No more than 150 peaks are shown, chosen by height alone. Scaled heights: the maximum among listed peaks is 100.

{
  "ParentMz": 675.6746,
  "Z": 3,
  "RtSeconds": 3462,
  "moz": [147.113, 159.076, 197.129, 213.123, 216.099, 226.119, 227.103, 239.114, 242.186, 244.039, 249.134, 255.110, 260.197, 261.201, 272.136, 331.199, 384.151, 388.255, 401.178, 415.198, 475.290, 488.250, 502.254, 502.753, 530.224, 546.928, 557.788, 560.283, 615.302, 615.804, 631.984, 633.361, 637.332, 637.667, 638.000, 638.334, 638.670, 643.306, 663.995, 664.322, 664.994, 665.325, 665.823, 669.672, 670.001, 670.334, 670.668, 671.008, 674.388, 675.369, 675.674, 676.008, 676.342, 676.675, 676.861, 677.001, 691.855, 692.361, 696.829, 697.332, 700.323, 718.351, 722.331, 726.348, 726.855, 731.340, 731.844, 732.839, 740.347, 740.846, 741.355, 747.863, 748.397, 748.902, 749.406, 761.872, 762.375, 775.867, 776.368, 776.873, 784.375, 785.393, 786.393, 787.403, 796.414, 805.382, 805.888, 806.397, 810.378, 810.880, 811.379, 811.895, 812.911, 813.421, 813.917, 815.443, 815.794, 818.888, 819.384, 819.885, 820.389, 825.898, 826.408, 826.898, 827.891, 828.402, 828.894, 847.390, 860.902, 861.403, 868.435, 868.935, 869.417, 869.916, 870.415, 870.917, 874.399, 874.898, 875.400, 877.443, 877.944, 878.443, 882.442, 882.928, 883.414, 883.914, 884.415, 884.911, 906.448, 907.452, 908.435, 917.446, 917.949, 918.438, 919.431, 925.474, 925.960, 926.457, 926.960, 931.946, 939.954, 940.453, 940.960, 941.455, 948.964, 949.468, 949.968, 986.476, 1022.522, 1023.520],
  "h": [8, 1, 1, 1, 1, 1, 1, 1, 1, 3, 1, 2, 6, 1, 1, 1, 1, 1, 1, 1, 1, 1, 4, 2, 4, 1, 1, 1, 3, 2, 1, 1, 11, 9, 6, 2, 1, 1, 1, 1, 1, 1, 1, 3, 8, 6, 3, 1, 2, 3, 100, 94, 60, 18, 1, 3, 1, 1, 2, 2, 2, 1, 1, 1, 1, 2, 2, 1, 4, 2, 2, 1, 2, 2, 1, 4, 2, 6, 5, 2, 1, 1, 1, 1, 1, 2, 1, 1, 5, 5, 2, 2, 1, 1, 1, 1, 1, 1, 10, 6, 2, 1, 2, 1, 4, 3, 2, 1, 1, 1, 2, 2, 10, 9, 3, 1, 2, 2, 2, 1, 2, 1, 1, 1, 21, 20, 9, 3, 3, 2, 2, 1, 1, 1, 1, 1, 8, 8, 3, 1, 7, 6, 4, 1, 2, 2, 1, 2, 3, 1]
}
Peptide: N(deam)REELGFRPEYSASQLK
Match confidence: high, 99%
Mods: deamidation on N1
Elemental formula: C88H137N25O30
Precursor error: +2.8 ppm
Intensity explained: 82%
Bonds covered: 16 of 16
Species: Homo sapiens
Residues whose order the peaks leave open: none
Matched peaks: 147.113 y(1), 159.076 SA internal, 216.099 SQ internal, 227.103 PE internal, 242.186 y(2)-H2O, 255.110 b(2)-NH3, 260.197 y(2), 261.201 y(2) iso1, 272.136 b(2), 384.151 b(3)-NH3, 388.255 y(3), 401.178 b(3), 415.198 b(7)-H2O²⁺, 475.290 y(4), 502.254 b(8)²⁺, 502.753 b(8)²⁺ iso1, 530.224 b(4), 615.302 b(10)²⁺, 615.804 b(10)²⁺ iso1, 633.361 y(6), 637.332 y(16)³⁺, 637.667 y(16)³⁺ iso1, 638.000 y(16)³⁺ iso2, 638.334 y(16)³⁺ iso3, 643.306 b(5), 669.672 p-H2O³⁺, 670.001 p-NH3³⁺, 670.334 p-NH3³⁺ iso1, 670.668 p-NH3³⁺ iso2, 671.008 p-NH3³⁺ iso3, 675.674 p³⁺, 676.008 p³⁺ iso1, 676.342 p³⁺ iso2, 676.675 p³⁺ iso3, 691.855 y(12)²⁺, 692.361 y(12)²⁺ iso1, 696.829 b(11)²⁺, 697.332 b(11)²⁺ iso1, 700.323 b(6), 731.340 b(12)-H2O²⁺, 731.844 b(12)-NH3²⁺, 740.347 b(12)²⁺, 740.846 b(12)²⁺ iso1, 741.355 b(12)²⁺ iso2, 748.397 y(13)²⁺, 748.902 y(13)²⁺ iso1, 749.406 y(13)²⁺ iso2, 775.867 b(13)²⁺, 776.368 b(13)²⁺ iso1, 776.873 b(13)²⁺ iso2, 796.414 y(7), 810.378 b(14)-H2O²⁺, 810.880 b(14)-H2O²⁺ iso1, 811.379 b(14)-H2O²⁺ iso2, 812.911 y(14)²⁺, 819.384 b(14)²⁺, 819.885 b(14)²⁺ iso1, 820.389 b(14)²⁺ iso2, 847.390 b(7), 868.435 y(15)-H2O²⁺, 868.935 y(15)-H2O²⁺ iso1, 874.399 b(15)-H2O²⁺, 874.898 b(15)-NH3²⁺, 875.400 b(15)-NH3²⁺ iso1, 877.443 y(15)²⁺, 877.944 y(15)²⁺ iso1, 878.443 y(15)²⁺ iso2, 883.414 b(15)²⁺, 883.914 b(15)²⁺ iso1, 884.415 b(15)²⁺ iso2, 884.911 b(15)²⁺ iso3, 908.435 y(8)-NH3, 925.474 y(8), 939.954 b(16)²⁺, 940.453 b(16)²⁺ iso1, 940.960 b(16)²⁺ iso2, 941.455 b(16)²⁺ iso3, 986.476 b(8)-NH3, 1022.522 y(9), 1023.520 y(9) iso1

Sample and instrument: Origin (species): Homo sapiens. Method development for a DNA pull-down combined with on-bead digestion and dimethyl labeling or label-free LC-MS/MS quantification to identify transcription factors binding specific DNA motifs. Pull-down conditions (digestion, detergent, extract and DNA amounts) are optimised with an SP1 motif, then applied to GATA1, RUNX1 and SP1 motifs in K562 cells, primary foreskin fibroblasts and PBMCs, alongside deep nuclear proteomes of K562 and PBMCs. Sample details: treatment: SP1 motif DNA; method: label-free; digestion: trypsin and LysC. Enzymatic digestion was performed using trypsin. The technique used to fragment the peptides was HCD.